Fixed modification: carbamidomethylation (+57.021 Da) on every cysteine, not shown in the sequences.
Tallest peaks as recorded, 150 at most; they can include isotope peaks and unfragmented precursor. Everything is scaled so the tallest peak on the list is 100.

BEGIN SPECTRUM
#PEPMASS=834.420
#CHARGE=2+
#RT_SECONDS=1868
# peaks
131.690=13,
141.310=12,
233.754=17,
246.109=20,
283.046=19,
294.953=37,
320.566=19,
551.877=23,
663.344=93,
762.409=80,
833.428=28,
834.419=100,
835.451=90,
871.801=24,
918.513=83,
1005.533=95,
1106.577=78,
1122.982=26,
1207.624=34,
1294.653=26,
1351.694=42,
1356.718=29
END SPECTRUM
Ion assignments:
663.344 y7
762.409 y8
918.513 y10
1005.533 y11
1106.577 y12
1207.624 y13
1294.653 y14
1351.694 y15
246.109 b3
834.419 p++
Proposed peptides:
- TSGAGSTTSGVVSGSLGSR: 90%
Mods: none | Formula: C65H114N22O29 | Intensity explained: 66% | Organism: Homo sapiens | Order taken from the database: T1-G3, G10-V11, S13-R19

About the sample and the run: The origin of the sample is Homo sapiens. Fragmentation = HCD.